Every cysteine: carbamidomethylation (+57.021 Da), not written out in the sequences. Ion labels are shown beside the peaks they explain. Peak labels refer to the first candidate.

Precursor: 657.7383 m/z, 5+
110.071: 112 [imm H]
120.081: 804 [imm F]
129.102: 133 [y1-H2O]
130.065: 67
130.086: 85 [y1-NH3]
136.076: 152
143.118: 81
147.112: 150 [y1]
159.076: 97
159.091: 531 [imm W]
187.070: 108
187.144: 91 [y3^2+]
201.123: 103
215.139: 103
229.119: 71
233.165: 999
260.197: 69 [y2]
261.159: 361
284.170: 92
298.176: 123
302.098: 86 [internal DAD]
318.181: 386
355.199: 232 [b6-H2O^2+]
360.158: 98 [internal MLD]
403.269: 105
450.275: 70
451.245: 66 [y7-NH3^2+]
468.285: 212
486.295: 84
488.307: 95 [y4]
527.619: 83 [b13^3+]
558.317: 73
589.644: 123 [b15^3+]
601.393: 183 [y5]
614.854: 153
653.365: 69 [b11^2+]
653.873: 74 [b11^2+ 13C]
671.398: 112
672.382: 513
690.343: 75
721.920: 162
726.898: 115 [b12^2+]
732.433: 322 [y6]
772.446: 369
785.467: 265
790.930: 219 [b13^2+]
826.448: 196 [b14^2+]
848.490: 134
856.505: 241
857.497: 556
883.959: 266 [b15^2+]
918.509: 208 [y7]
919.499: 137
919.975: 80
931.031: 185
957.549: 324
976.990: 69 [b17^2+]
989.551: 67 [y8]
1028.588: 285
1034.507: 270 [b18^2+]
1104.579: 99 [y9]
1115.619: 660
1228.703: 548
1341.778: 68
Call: KRLEEASLLHQFQADADDIDAWMLDILK
Match probability: 0.99
PTMs: none
Chemical formula: C146H230N38O46S
Matched intensity: 38%
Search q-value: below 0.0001
Source protein: Spectrin beta chain, non-erythrocytic 1 (Sptbn1, Q62261)
Neutral mass: 3283.655 Da
Probable second peptide in the scan: LFGLTTILSATALGFLAHK [z=3] - 261.159 [b2], 284.170 [y2], 318.181 [b3], 672.382 [y6], 785.467 [y7], 856.505 [y8], 957.549 [y9], 1028.588 [y10], 1115.619 [y11], 1228.703 [y12], 1341.778 [y13]

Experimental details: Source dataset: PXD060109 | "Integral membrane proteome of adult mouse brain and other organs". Sample from Mus musculus. The protein sample was treated with trypsin for digestion.